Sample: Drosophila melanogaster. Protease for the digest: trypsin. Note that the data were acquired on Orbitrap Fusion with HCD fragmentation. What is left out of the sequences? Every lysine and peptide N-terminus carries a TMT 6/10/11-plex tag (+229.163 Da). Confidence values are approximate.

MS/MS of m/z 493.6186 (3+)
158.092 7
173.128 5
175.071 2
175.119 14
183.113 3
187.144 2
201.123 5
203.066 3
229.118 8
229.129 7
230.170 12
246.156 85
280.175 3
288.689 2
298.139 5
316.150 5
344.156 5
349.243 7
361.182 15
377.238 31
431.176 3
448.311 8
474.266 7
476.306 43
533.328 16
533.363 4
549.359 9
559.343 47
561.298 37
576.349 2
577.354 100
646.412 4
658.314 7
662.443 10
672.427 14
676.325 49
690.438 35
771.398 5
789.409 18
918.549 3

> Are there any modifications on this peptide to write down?
No.

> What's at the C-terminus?
Arginine (R)

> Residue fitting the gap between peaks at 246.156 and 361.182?
The match is aspartate (D): gap 115.026, residue mass 115.027.

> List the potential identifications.
FVTILDSLDAR
Assignment confidence: 99%

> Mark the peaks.
175.119  y1
246.156  y2
361.182  y3
474.266  y4
561.298  y5
676.325  y6
789.409  y7
377.238  b1
476.306  b2
577.354  b3
690.438  b4
918.549  b6
158.092  y1-NH3
229.129  y2-NH3
344.156  y3-NH3
658.314  y6-H2O
771.398  y7-H2O
559.343  b3-H2O
672.427  b4-H2O
349.243  a1
448.311  a2
549.359  a3
662.443  a4
173.128  internal-VT-CO
175.071  internal-DS-CO
183.113  internal-VT-H2O
201.123  internal-VT
203.066  internal-DS
229.118  internal-LD
298.139  internal-LDS-H2O
316.150  internal-LDS
431.176  internal-DSLD
230.170  intact tag

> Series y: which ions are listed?
y1, y2, y3, y4, y5, y6 and y7.

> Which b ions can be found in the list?
b1, b2, b3, b4 and b6.

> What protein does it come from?
RE70822p (BAG2, Q9VUQ1), residues 77 to 87 (shared; other genes: 1).

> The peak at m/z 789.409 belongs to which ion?
The peak at m/z 789.409 comes from y7, that is, the last 7 residues (LDSLDAR), charge 1+.